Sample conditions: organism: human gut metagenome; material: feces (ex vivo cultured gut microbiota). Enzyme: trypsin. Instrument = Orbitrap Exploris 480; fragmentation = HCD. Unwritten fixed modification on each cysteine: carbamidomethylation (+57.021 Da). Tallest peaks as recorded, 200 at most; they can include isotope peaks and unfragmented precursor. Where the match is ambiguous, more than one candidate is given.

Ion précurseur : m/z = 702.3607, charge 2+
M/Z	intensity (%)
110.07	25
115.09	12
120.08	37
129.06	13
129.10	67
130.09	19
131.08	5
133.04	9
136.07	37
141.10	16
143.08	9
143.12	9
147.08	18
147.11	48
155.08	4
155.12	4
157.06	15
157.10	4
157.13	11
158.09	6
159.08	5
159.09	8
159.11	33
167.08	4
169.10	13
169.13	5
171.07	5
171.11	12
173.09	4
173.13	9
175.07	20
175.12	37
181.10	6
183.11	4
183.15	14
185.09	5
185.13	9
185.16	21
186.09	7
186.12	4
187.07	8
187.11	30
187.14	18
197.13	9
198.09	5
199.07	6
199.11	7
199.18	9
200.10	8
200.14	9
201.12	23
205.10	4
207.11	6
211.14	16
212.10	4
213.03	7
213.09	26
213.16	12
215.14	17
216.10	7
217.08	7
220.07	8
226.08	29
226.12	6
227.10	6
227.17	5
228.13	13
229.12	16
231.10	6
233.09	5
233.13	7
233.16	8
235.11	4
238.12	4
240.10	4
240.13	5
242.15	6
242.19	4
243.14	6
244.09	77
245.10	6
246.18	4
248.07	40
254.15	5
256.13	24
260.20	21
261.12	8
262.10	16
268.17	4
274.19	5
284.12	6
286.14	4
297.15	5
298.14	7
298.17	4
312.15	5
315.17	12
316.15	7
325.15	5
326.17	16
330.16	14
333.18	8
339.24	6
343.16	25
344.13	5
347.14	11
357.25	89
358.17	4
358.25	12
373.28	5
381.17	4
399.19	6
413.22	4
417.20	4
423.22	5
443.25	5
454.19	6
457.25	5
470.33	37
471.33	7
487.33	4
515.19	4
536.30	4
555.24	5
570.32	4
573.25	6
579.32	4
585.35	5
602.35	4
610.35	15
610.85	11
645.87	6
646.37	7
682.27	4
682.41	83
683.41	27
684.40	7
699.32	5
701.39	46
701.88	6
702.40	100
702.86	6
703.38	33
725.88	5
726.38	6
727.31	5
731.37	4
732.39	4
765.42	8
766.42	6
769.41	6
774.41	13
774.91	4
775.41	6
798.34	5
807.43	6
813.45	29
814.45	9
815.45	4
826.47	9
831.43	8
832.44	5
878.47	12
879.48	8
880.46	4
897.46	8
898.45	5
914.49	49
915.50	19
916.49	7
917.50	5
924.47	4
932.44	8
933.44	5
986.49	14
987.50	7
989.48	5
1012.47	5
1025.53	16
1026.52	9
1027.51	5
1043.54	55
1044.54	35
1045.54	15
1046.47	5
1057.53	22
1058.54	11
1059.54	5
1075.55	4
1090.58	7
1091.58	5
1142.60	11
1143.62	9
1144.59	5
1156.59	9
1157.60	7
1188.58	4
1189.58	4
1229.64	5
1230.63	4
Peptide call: unknown